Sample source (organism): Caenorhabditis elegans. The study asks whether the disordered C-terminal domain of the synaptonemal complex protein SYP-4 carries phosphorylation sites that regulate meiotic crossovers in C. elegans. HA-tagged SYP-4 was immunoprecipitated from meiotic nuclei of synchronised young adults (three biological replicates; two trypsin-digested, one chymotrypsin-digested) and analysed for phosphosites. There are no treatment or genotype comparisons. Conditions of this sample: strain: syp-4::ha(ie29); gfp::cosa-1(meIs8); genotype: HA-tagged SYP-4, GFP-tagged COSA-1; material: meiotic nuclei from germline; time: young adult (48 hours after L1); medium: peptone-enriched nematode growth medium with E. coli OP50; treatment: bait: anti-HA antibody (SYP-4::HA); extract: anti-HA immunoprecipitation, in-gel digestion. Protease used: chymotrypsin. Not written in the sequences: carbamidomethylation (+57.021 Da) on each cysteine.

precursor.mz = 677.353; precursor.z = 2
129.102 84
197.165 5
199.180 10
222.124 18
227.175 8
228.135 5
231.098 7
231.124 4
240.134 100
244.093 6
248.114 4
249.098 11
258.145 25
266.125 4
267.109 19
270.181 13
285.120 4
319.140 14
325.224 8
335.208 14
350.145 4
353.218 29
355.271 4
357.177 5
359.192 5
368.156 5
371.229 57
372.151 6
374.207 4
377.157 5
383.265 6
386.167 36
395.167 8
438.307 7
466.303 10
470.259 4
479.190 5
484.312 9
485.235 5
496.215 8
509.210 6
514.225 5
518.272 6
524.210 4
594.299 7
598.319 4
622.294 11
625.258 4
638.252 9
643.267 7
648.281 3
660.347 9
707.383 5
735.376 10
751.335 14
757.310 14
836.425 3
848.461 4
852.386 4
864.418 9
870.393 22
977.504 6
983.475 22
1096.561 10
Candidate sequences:
1. EKIILNEQHET (near certain, 99%)
Modifications: none
Explained intensity: 62%
Organism: Caenorhabditis elegans
Cleavage: one end was not made by the enzyme
Order not shown by the fragments: E1-K2, H9-T11
Fragment ions:
b2-18	240.13
b3	371.23
y3	386.17
b3-18	353.22
b2	258.15
y8	983.48
y7	870.39
int(HE)	267.11
y6	757.31
int(HE-18)	249.10
int(II-28)	199.18
b4-18	466.30
y9	1096.56
b4	484.31
y4-18	496.22
int(EQH)	395.17
int(II)	227.18
y2-18	231.10
y5	643.27
int(NEQH)	509.21
int(NEQ)	372.15
int(NE)	244.09
int(LNEQ)	485.24
y3-18	368.16
int(LN)	228.14
y4	514.23
int(EQH-18)	377.16
int(LNE)	357.18
int(EQHE)	524.21
int(KII)	355.27
y7-18	852.39
int(ILNE)	470.26
int(QH)	266.13
y5-18	625.26